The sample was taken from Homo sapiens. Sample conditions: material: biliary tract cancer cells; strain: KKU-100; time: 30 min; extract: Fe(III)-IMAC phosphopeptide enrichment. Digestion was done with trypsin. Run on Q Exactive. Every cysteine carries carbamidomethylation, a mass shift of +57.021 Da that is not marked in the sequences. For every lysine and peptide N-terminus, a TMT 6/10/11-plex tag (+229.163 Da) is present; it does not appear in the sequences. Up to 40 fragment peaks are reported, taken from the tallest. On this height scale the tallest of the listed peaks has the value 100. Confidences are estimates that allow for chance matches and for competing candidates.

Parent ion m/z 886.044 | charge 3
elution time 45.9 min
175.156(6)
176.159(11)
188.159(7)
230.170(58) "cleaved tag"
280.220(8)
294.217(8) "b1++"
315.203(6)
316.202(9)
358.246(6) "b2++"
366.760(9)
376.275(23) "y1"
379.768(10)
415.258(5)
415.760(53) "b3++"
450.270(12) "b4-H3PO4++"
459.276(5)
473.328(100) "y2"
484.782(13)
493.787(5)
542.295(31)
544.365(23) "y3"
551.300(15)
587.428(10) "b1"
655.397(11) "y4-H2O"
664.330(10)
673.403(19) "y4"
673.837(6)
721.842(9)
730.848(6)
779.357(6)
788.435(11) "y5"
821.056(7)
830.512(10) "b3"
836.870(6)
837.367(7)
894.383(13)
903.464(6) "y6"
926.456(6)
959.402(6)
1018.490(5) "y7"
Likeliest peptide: KQDS(ph)S(ph)DEDDDDDEAPK
Estimated confidence: very strong
Modified residues: phosphorylation on S4 and phosphorylation on S5
Cleavages seen: 10 of 15
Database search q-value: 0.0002
From protein: Chromodomain-helicase-DNA-binding protein 2 (CHD2, O14647)
Stretches of unproven order: S4-D9